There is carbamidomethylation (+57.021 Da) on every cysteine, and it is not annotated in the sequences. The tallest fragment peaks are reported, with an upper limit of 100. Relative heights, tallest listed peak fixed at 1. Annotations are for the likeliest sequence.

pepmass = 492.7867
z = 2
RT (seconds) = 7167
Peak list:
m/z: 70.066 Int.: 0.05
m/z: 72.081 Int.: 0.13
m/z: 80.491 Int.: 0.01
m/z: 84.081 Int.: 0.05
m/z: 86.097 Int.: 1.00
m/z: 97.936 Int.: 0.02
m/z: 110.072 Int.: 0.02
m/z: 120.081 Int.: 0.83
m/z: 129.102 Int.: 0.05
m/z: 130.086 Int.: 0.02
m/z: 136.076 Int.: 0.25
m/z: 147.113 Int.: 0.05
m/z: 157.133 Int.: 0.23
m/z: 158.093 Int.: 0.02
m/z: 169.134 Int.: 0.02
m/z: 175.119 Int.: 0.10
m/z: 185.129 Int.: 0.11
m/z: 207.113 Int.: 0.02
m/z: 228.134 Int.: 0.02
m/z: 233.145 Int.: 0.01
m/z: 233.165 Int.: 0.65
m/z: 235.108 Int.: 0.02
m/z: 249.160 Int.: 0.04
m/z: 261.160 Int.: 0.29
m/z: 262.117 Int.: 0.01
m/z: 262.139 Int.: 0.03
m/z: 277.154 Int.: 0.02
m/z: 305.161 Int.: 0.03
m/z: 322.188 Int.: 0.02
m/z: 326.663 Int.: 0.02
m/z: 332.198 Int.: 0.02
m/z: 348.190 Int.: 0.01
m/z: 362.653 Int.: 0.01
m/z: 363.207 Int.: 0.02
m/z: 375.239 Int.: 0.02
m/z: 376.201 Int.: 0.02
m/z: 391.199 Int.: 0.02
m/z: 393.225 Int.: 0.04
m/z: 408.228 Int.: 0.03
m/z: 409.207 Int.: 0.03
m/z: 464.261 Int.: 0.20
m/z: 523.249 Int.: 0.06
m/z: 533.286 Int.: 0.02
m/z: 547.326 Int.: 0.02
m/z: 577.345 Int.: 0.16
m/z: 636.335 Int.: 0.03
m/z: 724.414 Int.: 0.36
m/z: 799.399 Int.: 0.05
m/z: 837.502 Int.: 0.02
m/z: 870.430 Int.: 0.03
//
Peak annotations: imm(L/I) (86.097), imm(F) (120.081), LA-CO internal (157.133), y1-NH3 (158.093), y1 (175.119), LA internal (185.129), a2 (233.165), b2 (261.160), y2-NH3 (305.161), y2 (322.188), FLA internal (332.198), y3-NH3 (376.201), y3 (393.225), b3 (408.228), y4 (464.261), y5 (577.345), y6 (724.414), y7 (837.502)
First choice: FLFLAAFR [99%]
PTMs: none
Calculated monoisotopic mass: 983.5593 Da
Share of listed intensity explained: 78%
Cleavages seen: 7 of 7
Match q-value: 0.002
Protein match: HMG box domain-containing protein (NEMVEDRAFT_v1g185184, A7S3C7)
Taxon: Nematostella vectensis
Observed mass: 983.559 Da
Cleavage: one end was not made by the enzyme
Residues the ladder does not order: none

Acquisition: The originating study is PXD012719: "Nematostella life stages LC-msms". organism=Nematostella vectensis. enzyme=trypsin. Fragmentation by HCD; spectra measured on Q Exactive.